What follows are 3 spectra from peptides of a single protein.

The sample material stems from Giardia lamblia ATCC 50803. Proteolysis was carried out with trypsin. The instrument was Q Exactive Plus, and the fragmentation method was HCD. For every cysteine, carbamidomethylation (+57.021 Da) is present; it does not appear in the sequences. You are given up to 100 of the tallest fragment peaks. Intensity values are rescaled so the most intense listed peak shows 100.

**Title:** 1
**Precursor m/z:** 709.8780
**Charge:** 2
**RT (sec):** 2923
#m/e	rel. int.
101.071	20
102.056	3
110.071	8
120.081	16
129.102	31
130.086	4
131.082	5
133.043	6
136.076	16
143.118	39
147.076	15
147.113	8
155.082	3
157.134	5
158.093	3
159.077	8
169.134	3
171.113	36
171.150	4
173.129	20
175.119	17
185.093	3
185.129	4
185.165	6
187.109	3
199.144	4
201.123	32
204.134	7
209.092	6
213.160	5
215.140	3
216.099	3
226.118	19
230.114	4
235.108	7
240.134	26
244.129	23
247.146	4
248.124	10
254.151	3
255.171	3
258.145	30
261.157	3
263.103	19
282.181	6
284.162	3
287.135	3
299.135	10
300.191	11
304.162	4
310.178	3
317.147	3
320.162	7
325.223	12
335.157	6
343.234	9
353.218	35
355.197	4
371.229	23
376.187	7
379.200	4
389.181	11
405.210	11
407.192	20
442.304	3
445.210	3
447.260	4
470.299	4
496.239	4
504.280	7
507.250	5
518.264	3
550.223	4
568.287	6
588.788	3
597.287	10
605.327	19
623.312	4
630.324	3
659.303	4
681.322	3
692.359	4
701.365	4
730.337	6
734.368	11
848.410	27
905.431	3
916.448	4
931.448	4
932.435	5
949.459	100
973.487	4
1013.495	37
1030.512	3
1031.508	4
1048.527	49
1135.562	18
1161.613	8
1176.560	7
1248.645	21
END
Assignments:
| m/z | ion |
|---|---|
| 175.119 | y1 |
| 304.162 | y2 |
| 405.210 | y3 |
| 504.280 | y4 |
| 605.327 | y5 |
| 734.368 | y6 |
| 848.410 | y7 |
| 949.459 | y8 |
| 1048.527 | y9 |
| 1161.613 | y10 |
| 1248.645 | y11 |
| 171.113 | b2 |
| 258.145 | b3 |
| 371.229 | b4 |
| 470.299 | b5 |
| 158.093 | y1-17 |
| 287.135 | y2-17 |
| 931.448 | y8-18 |
| 932.435 | y8-17 |
| 1030.512 | y9-18 |
| 1031.508 | y9-17 |
| 240.134 | b3-18 |
| 353.218 | b4-18 |
| 143.118 | a2 |
| 343.234 | a4 |
| 442.304 | a5 |
| 701.365 | parent-17^2+ |
| 173.129 | int SL-28 |
| 185.165 | int LV-28 |
| 187.109 | int VS |
| 201.123 | int SL |
| 213.160 | int LV |
| 216.099 | int TN |
| 282.181 | int VSL-18 |
| 300.191 | int VSL |
| 102.056 | immonium E |
Top candidate: AVSLVTNETVTER
Chance of being right: 99%
Also possible: none close

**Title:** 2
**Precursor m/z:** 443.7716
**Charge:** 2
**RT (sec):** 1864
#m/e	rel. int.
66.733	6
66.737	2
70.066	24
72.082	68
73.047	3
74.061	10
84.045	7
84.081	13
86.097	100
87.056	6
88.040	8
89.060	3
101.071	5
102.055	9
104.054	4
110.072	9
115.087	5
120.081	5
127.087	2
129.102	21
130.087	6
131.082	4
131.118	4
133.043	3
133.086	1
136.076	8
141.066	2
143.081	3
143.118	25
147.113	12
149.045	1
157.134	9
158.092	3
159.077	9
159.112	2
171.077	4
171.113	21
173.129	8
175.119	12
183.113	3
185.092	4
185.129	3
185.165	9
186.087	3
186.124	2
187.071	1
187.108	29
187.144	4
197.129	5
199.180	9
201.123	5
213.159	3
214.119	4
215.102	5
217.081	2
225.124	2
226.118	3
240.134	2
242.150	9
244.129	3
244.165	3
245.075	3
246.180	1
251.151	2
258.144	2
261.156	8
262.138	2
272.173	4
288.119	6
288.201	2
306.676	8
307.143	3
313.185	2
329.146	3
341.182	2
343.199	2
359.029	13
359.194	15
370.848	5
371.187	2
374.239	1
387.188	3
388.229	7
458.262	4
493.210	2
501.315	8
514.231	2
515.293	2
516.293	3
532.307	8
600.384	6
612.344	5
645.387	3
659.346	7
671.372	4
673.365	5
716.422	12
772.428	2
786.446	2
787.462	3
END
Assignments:
| m/z | ion |
|---|---|
| 147.113 | y1 |
| 261.156 | y2 |
| 374.239 | y3 |
| 532.307 | y5 |
| 645.387 | y6 |
| 716.422 | y7 |
| 787.462 | y8 |
| 171.113 | b2 |
| 242.150 | b3 |
| 129.102 | y1-18 |
| 130.087 | y1-17 |
| 244.129 | y2-17 |
| 258.144 | y5-17^2+ |
| 143.118 | a2 |
| 343.199 | int AAIS |
| 72.082 | immonium V |
| 84.081 | immonium K-17 |
| 86.097 | immonium L/I |
| 87.056 | immonium N |
Top candidate: VAAISAINK
Chance of being right: 99%
Also possible: none close

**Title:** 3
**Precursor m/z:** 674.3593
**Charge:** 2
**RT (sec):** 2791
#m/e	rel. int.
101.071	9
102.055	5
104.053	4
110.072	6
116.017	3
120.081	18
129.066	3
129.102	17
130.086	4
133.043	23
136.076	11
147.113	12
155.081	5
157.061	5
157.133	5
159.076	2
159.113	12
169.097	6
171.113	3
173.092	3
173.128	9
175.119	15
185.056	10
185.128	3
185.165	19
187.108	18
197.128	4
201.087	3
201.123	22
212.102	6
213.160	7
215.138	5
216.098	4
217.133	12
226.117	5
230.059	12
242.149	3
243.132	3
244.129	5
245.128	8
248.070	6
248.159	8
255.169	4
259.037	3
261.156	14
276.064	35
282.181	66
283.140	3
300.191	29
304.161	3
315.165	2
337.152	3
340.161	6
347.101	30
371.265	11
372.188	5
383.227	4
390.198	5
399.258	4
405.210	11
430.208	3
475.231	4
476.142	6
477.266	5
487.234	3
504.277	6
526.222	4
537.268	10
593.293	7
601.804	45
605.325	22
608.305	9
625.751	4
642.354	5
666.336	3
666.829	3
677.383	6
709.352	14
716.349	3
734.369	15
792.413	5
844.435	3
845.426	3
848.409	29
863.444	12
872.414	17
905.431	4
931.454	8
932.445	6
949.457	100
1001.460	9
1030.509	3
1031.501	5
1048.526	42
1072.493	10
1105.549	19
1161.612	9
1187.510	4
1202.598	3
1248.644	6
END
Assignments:
| m/z | ion |
|---|---|
| 175.119 | y1 |
| 304.161 | y2 |
| 405.210 | y3 |
| 504.277 | y4 |
| 605.325 | y5 |
| 734.369 | y6 |
| 848.409 | y7 |
| 949.457 | y8 |
| 475.231 | y8^2+ |
| 1048.526 | y9 |
| 1161.612 | y10 |
| 1248.644 | y11 |
| 187.108 | b2 |
| 300.191 | b3 |
| 399.258 | b4 |
| 844.435 | b8 |
| 716.349 | y6-18 |
| 931.454 | y8-18 |
| 1030.509 | y9-18 |
| 1031.501 | y9-17 |
| 169.097 | b2-18 |
| 282.181 | b3-18 |
| 159.113 | a2 |
| 371.265 | a4 |
| 173.128 | int SL-28 |
| 185.165 | int LV-28 |
| 201.123 | int SL |
| 213.160 | int LV |
| 216.098 | int TN |
| 315.165 | int VTN |
| 102.055 | immonium E |
Top candidate: VSLVTNETVTER
Chance of being right: 99%
Also possible: none close

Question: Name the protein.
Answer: NADH oxidase (GL50803_0033769, A0A644EYY1, Giardia intestinalis).

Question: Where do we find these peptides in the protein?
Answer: AVSLVTNETVTER (91-103), VSLVTNETVTER (92-103), VAAISAINK (448-456).

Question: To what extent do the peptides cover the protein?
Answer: covered=22; length=458 residues; coverage=5%